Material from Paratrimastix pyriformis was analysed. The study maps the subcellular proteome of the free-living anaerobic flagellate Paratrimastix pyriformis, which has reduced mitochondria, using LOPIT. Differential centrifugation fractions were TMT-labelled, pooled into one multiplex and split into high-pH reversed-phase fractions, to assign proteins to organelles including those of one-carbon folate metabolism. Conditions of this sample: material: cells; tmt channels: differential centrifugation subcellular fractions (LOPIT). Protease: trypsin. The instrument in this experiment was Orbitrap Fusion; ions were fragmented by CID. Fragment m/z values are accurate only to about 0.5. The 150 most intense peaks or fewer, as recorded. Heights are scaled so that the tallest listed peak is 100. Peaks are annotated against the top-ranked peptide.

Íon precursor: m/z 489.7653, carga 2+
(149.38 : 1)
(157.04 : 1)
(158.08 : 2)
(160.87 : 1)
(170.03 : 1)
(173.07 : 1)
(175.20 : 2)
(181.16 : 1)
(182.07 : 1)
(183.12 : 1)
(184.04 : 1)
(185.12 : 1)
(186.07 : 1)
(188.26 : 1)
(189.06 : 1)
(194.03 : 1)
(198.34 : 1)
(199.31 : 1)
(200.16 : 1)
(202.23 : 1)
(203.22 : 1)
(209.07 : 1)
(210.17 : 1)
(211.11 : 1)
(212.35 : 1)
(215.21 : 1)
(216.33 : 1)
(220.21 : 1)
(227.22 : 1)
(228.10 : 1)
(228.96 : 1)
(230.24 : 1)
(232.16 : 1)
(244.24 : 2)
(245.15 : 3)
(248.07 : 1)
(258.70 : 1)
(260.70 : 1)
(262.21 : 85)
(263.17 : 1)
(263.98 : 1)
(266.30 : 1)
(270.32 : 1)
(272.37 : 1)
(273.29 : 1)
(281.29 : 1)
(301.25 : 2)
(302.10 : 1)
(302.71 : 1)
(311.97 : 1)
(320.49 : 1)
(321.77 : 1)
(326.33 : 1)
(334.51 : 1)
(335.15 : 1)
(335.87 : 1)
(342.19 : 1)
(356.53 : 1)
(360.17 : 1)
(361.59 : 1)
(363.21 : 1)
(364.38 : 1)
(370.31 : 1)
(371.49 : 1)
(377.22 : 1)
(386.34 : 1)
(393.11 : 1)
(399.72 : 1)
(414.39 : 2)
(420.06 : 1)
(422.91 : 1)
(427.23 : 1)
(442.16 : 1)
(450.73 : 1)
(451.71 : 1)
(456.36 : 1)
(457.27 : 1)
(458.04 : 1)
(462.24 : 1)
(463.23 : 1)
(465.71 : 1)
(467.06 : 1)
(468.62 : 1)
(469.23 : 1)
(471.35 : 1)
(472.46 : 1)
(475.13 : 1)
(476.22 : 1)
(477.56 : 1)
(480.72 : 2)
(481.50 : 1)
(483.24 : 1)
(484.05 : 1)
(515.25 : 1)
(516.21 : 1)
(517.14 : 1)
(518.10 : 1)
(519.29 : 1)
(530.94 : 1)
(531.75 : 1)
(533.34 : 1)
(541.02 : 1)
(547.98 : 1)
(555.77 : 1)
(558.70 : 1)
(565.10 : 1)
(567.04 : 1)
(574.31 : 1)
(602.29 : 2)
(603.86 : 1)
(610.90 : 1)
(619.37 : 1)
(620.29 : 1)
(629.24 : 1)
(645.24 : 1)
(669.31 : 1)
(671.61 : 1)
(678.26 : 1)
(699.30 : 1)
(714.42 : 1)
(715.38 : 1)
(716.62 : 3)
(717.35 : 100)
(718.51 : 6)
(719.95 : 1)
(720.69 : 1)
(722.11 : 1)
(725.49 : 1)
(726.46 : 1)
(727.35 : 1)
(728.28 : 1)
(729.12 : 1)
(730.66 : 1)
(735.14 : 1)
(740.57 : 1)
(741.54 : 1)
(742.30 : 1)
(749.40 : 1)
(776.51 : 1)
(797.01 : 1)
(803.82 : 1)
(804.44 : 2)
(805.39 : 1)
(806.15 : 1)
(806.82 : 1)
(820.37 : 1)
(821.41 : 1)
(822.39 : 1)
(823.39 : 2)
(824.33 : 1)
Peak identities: y1 +R (175.20), y2 +S (262.21), b1 +[TMT6plex]-A (301.25), b2 +I (414.39), b5 +GMD (717.35), y2-H2O (244.24), y2-NH3 (245.15), prec-H2O 2+ (480.72), b5 isotope (718.51)
Candidates:
  [TMT6plex]-AIGMDSR | 0.99
Modifications: a TMT 6/10/11-plex tag on the N-terminus; Elemental formula: C37[13C]4H72N11[15N]O13S; Calculated monoisotopic mass: 977.5167 Da; Error: -0.7 ppm; Explained intensity: 81%; Neutral mass: 977.516 Da